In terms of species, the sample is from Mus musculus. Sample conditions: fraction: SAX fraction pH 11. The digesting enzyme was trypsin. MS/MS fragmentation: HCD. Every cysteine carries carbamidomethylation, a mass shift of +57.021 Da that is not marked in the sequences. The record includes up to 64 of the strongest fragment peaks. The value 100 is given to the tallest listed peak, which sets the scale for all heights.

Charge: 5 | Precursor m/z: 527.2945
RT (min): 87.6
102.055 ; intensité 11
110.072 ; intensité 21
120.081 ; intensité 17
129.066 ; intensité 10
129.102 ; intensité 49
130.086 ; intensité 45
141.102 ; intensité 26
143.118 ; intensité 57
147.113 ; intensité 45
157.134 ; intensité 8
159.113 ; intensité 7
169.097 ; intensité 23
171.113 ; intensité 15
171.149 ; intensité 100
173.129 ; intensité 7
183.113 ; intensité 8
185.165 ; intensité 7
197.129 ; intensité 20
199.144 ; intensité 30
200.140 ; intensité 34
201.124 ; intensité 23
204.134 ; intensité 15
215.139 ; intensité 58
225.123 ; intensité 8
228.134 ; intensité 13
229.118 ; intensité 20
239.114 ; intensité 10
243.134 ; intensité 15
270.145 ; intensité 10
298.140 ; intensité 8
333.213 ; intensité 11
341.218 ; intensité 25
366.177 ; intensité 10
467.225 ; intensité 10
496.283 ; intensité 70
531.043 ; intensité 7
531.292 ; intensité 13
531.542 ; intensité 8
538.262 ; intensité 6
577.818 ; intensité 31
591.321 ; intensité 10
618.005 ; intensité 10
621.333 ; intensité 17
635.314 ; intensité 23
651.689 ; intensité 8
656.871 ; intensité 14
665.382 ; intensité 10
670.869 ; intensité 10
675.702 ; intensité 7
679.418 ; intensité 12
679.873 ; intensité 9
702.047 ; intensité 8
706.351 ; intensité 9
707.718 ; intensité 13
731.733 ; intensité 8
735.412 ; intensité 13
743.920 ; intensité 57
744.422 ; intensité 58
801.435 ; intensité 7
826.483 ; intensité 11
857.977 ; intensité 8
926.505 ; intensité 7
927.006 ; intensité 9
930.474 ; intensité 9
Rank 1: VVEIAPATHLDPQLRSRLTSDSVK
How sure: 90%
Intensity explained: 50%; Cleavages seen: 9 of 23; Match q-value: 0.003; Order not fixed by the main ion series: E3-A5, P6-A7, P12-D21, S22-V23
Labelled peaks:
| m/z | ion |
|---|---|
| 102.06 | imm E |
| 110.07 | imm H |
| 129.10 | y1-H2O |
| 130.09 | y1-NH3 |
| 147.11 | y1 |
| 171.15 | a2 |
| 199.14 | b2 |
| 270.15 | int PAT |
| 333.21 | y3 |
| 366.18 | int HLD |
| 467.23 | int THLD |
| 496.28 | y13^3 |
| 618.01 | y16^3 |
| 635.31 | int PATHLD |
| 651.69 | y17^3 |
| 707.72 | y19^3 |
| 735.41 | y13-NH3^2 |
| 743.92 | y13^2 |
| 744.42 | y13^2+i |
| 801.44 | y14^2 |
| 857.98 | y15^2 |
| 926.51 | y16^2 |
| 927.01 | y16^2+i |